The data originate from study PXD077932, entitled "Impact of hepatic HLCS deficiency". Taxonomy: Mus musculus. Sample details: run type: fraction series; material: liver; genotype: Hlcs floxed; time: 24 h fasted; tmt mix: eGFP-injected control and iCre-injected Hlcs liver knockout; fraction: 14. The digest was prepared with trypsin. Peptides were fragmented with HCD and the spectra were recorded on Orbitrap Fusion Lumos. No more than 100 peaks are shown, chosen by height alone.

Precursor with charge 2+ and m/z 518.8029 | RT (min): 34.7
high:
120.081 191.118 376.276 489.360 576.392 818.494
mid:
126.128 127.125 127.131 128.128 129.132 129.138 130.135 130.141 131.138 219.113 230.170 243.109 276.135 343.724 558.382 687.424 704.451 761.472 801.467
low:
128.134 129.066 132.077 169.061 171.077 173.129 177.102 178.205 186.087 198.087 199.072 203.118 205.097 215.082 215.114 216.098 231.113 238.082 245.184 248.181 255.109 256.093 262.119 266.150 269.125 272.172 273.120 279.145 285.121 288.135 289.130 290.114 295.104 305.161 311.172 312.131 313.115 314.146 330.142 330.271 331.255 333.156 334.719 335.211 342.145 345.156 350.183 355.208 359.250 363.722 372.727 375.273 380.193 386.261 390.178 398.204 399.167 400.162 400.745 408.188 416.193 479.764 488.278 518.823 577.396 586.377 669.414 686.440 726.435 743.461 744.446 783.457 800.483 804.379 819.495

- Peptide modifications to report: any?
  Yes, it bears a TMT 6/10/11-plex tag on K8.

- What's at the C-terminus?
  K, that is, lysine.

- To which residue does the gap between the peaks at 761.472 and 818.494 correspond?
  Gap 57.022: glycine (G), residue mass 57.021.

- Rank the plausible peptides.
  AFGGQSLK[TMT6plex]
Estimated confidence: 99%

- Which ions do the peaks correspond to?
  120.081 Imm-F, 126.128 reporter, 127.125 reporter, 127.131 reporter, 128.128 reporter, 128.134 reporter, 129.132 reporter, 129.138 reporter, 130.135 reporter, 130.141 reporter, 131.138 reporter, 177.102 int. FG-CO, 186.087 int. GQ, 191.118 a2, 198.087 int. QS-H2O, 205.097 int. FG, 216.098 int. QS, 219.113 b2, 230.170 whole tag, 243.109 int. GGQ, 255.109 int. GQS-H2O, 262.119 int. FGG, 273.120 int. GQS, 276.135 b3, 305.161 a4, 330.142 int. GGQS, 333.156 b4, 343.724 y4-H2O++, 359.250 y1-NH3, 372.727 y5-NH3++, 376.276 y1, 390.178 int. FGGQ, 400.745 y6-H2O++, 489.360 y2, 558.382 y3-H2O, 576.392 y3, 577.396 y3 isotope, 686.440 y4-H2O, 687.424 y4-NH3, 704.451 y4, 743.461 y5-H2O, 744.446 y5-NH3, 761.472 y5, 800.483 y6-H2O, 801.467 y6-NH3, 818.494 y6, 819.495 y6 isotope

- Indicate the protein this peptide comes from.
  Succinate dehydrogenase [ubiquinone] flavoprotein subunit, mitochondrial (Sdha, Q8K2B3), residues 172 to 179.

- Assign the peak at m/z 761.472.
  The annotation at m/z 761.472 is y5, which stands for the last 5 residues (GQSLK), charge 1+.